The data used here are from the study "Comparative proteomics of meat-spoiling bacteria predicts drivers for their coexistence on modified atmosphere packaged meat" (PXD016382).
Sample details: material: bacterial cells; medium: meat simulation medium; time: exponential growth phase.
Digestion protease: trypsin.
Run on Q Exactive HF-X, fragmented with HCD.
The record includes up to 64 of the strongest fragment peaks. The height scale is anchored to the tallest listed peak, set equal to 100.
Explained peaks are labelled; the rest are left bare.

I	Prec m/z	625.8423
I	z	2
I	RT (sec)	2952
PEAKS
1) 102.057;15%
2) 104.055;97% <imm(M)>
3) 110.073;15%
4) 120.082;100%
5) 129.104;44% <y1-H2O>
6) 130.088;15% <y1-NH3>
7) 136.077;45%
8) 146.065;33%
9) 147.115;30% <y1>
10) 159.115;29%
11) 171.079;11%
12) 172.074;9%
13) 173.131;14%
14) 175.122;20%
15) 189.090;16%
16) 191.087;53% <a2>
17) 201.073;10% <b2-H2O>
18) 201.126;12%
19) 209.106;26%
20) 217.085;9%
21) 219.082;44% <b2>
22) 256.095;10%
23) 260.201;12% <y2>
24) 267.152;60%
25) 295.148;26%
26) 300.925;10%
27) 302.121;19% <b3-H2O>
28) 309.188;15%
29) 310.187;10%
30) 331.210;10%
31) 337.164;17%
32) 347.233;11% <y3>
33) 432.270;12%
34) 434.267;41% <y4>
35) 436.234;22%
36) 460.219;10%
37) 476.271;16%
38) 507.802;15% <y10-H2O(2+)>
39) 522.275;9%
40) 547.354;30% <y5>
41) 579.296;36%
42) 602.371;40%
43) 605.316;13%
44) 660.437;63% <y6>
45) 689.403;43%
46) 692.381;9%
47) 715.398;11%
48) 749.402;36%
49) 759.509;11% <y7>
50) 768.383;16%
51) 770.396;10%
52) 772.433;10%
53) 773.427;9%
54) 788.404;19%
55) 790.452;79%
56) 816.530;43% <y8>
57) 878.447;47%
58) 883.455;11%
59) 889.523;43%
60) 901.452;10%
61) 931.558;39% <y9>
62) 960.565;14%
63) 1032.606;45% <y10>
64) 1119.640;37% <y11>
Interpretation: MSTDGVLISSIK
ID confidence: high, 99%
Modifications: none; Cleavages seen: 11 of 11; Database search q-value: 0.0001; Organism: Leuconostoc gasicomitatum; Neutral mass: 1249.670 Da